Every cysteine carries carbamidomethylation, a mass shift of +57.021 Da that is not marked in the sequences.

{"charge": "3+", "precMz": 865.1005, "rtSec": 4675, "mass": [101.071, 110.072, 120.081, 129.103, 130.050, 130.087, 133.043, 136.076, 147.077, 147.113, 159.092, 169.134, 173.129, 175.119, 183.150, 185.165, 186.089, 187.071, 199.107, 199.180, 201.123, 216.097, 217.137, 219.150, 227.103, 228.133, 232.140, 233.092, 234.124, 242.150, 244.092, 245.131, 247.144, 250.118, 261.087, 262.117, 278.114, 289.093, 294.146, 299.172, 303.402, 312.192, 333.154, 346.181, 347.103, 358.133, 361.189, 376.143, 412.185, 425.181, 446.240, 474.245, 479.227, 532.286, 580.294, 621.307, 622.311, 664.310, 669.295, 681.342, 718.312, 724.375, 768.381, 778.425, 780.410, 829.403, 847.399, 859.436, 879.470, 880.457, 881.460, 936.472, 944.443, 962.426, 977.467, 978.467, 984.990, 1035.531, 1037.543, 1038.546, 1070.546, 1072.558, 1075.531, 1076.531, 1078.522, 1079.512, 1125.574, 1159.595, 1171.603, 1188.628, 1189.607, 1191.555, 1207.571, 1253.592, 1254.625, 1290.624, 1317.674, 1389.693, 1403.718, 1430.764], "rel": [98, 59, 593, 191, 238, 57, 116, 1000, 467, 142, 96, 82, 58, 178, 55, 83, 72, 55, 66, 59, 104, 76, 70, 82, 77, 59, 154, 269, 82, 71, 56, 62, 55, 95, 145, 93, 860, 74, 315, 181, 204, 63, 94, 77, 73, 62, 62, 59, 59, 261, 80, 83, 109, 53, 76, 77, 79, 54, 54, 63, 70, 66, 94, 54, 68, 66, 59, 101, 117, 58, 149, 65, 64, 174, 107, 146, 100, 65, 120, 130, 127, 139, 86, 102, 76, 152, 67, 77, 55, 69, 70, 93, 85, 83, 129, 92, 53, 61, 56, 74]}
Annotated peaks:
147.08	y1 +Q
294.15	y2 +F
962.43	y8
1191.56	y10 +TK
1290.62	y11 +V
1389.69	y12 +V
829.40	y14++ +HM
984.99	y17++ +PLT
1035.53	y18++ +T
278.11	b2 +YN
425.18	b3 +F
936.47	b8
130.05	y1-NH3
718.31	y6-H2O
1076.53	y19-NH3++
261.09	b2-NH3
250.12	a2
859.44	p-NH3+++
173.13	VT-CO internal
186.09	GQ internal
187.07	EG internal
199.11	TP internal
201.12	VT internal
219.15	FV-CO internal
227.10	PE internal
234.12	NF-CO internal
247.14	FV internal
262.12	NF internal
312.19	TPL internal
361.19	NFV internal
412.19	PEGQ internal
580.29	PLTHM internal
101.07	immonium Q
110.07	immonium H
120.08	immonium F
136.08	immonium Y
Putative IDs: {"YNFVTPLTHMVVTKPEGQEQFQ": "99%"}
Chemical formula: C118H177N29O35S; Error: +4.4 ppm; Matched intensity: 51%; Bonds covered: 11 of 21; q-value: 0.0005; Source protein: Inter alpha-trypsin inhibitor, heavy chain 4 (Itih4, A6X935); Taxon: Mus musculus; Order not fixed by the main ion series: Y1-N2, P6-T8, H9-M10, T13-K14, P15-Q20

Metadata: The study's record names Homo sapiens and Mus musculus. Peptides were generated by digestion with trypsin. Fragmentation technique: HCD.